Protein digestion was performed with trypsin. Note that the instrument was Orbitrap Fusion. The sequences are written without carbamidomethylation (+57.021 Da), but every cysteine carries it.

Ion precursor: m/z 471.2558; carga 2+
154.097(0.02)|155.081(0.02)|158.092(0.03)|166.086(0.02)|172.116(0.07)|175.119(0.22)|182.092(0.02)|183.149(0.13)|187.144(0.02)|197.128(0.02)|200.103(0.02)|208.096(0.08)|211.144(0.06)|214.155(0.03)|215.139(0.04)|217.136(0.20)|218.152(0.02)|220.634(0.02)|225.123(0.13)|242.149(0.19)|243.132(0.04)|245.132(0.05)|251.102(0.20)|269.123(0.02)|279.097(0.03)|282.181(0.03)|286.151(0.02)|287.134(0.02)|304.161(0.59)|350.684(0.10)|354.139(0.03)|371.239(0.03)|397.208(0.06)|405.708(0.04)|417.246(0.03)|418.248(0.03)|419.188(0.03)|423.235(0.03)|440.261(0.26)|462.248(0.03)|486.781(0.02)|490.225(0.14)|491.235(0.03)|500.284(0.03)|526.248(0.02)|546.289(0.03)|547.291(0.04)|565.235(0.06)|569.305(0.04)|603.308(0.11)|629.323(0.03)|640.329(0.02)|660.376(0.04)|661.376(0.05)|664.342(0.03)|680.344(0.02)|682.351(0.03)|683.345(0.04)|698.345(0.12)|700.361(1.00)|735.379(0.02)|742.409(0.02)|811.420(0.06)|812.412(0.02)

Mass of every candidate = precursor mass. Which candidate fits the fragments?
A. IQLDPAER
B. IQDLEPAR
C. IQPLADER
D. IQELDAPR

Result: C, IQPLADER.

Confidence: 99%
Marked peaks: y1-NH3 158.092; y1 175.119; int. PL-CO 183.149; int. PL 211.144; a2 214.155; b2-NH3 225.123; b2 242.149; int. PLA 282.181; y2-H2O 286.151; y2-NH3 287.134; y2 304.161; y6²⁺ 350.684; int. PLAD 397.208; y7-H2O²⁺ 405.708; y3 419.188; precursor-H2O²⁺ 462.248; y4 490.225; int. PLADE 526.248; y5 603.308; y6-H2O 682.351; y6 700.361